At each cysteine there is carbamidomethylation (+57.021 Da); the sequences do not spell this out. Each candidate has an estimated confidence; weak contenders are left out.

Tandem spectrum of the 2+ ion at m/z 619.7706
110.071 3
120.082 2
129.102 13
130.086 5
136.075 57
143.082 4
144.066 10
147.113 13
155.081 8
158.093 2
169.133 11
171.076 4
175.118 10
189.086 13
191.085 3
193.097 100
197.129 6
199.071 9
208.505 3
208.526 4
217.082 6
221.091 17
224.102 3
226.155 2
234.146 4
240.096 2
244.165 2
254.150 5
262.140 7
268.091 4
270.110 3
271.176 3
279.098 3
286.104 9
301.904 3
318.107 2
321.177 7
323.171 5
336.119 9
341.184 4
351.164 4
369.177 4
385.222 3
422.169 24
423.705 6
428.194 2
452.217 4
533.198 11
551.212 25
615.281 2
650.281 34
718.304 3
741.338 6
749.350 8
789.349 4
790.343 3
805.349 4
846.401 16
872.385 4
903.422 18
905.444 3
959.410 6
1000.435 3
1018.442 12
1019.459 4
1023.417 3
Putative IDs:
  GYDGPVVECDK: 0.99
Modifications: only the fixed ones
Chemical formula: C52H79N13O20S
Monoisotopic mass: 1237.5285 Da
Error: -1.5 ppm
Bonds covered: 9 of 10
Order not shown by the fragments: G1-Y2
Annotation: {"147.113": "y1", "262.140": "y2", "422.169": "y3", "551.212": "y4", "650.281": "y5", "749.350": "y6", "846.401": "y7", "423.705": "y7^2", "903.422": "y8", "452.217": "y8^2", "1018.442": "y9", "221.091": "b2", "336.119": "b3", "129.102": "y1-18", "130.086": "y1-17", "533.198": "y4-18", "1000.435": "y9-18", "318.107": "b3-18", "193.097": "a2", "155.081": "internal-GP", "169.133": "internal-PV-28", "197.129": "internal-PV", "254.150": "internal-GPV", "270.110": "internal-DGP", "279.098": "internal-YD", "369.177": "internal-DGPV", "136.075": "imm(Y)"}

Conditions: The proteins had been digested by trypsin. Fragmentation was carried out by HCD, with Q Exactive as the instrument.